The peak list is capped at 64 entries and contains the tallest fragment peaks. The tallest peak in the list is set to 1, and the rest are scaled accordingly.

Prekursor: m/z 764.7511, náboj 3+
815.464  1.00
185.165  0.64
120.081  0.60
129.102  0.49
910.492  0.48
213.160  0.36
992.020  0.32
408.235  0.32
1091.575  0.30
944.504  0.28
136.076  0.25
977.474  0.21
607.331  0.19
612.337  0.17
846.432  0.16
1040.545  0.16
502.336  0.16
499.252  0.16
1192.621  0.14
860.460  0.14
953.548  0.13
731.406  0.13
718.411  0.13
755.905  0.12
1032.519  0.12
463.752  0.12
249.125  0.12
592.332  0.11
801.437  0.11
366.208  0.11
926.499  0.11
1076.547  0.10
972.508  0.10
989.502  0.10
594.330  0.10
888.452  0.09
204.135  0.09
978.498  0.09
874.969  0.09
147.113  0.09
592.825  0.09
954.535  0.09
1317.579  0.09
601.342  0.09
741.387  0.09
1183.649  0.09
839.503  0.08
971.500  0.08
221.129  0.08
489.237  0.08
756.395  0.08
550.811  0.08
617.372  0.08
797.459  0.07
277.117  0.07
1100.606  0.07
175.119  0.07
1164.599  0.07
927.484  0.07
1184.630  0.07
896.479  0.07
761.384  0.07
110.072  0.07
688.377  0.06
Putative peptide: LVAEKLNANFTFEPTDGKIGK
ID confidence: firm
Other possibilities: n/a
Mods: none
Calculated monoisotopic mass: 2291.2161 Da
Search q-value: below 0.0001
Precursor neutral mass: 2291.231 Da
Assignments:
815.464  1.00 y8
185.165  0.64 a2
120.081  0.60 F immonium
129.102  0.49 y1-H2O
910.492  0.48 ?
213.160  0.36 b2
992.020  0.32 ?
408.235  0.32 y8²⁺
1091.575  0.30 y10
944.504  0.28 y9
136.076  0.25 ?
977.474  0.21 ?
607.331  0.19 ?
612.337  0.17 internal PTDGKI
846.432  0.16 ?
1040.545  0.16 y19²⁺
502.336  0.16 y5
499.252  0.16 internal PTDGK
1192.621  0.14 y11
860.460  0.14 ?
953.548  0.13 b9
731.406  0.13 ?
718.411  0.13 y7
755.905  0.12 ?
1032.519  0.12 ?
463.752  0.12 y9-H2O²⁺
249.125  0.12 internal FT
592.332  0.11 b11-H2O²⁺
801.437  0.11 ?
366.208  0.11 ?
926.499  0.11 y9-H2O
1076.547  0.10 ?
972.508  0.10 ?
989.502  0.10 ?
594.330  0.10 ?
888.452  0.09 ?
204.135  0.09 y2
978.498  0.09 ?
874.969  0.09 ?
147.113  0.09 y1
592.825  0.09 b11-NH3²⁺
954.535  0.09 ?
1317.579  0.09 ?
601.342  0.09 b11²⁺
741.387  0.09 ?
1183.649  0.09 b11-H2O
839.503  0.08 b8
971.500  0.08 ?
221.129  0.08 internal FT-CO
489.237  0.08 ?
756.395  0.08 ?
550.811  0.08 b10²⁺
617.372  0.08 y6
797.459  0.07 y8-H2O
277.117  0.07 internal FE
1100.606  0.07 b10
175.119  0.07 ?
1164.599  0.07 ?
927.484  0.07 y9-NH3
1184.630  0.07 b11-NH3
896.479  0.07 ?
761.384  0.07 ?
110.072  0.07 ?
688.377  0.06 ?

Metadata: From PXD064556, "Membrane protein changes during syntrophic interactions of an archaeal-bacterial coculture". The study covers Nitratidesulfovibrio vulgaris str. Hildenborough and Methanococcus maripaludis S2. Experimental condition: treatment: monoculture; material: whole cells; medium: CCMA medium, anaerobic, 37 °C; time: stationary phase. Digested with trypsin. Spectra were acquired by HCD fragmentation; the instrument was Orbitrap Exploris 480.